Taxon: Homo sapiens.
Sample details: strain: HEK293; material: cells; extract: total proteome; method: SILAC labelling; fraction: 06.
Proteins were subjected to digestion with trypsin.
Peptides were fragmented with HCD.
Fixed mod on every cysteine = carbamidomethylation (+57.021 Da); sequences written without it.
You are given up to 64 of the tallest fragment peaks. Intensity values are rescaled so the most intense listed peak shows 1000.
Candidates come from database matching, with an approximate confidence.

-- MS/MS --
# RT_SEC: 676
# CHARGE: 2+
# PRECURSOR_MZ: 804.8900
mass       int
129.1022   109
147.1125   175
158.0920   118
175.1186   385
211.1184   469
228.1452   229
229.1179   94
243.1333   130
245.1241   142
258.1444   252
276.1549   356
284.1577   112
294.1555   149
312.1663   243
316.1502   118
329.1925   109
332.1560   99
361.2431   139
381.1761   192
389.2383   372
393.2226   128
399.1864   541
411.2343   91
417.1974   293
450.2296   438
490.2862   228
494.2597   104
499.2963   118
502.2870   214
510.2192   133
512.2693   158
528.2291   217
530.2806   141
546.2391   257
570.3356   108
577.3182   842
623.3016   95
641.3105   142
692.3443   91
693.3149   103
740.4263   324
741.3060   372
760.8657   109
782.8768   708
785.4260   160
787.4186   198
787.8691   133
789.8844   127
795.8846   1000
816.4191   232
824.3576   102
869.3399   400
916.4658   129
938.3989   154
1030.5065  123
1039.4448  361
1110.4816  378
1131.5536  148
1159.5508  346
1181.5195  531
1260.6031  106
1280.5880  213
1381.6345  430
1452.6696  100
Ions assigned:
175.1186  y1 +R
450.2296  y4 +TSS
693.3149  y6 +NE
824.3576  y7 +M
938.3989  y8 +N
1039.4448  y9 +T
1110.4816  y10 +A
1181.5195  y11 +A
1280.5880  y12 +V
1381.6345  y13 +T
228.1452  b2 +AR
329.1925  b3 +T
499.2963  b5 +VA
570.3356  b6 +A
785.4260  b8 +TN
916.4658  b9 +M
1030.5065  b10 +N
1159.5508  b11 +E
1260.6031  b12 +T
158.0920  y1-NH3
245.1241  y2-NH3
332.1560  y3-NH3
760.8657  y14-NH3^2+
211.1184  b2-NH3
312.1663  b3-NH3
411.2343  b4-NH3
1131.5536  a11
795.8846  p-H2O^2+
Peptide call: ARTVAATNMNETSSR
Conf.: 0.99
Other possibilities: none
Modifications: none
Precursor mass error: -1.9 ppm
Share of listed intensity explained: 45%
Backbone bonds with an ion: 12 of 14
Precursor neutral mass: 1607.765 Da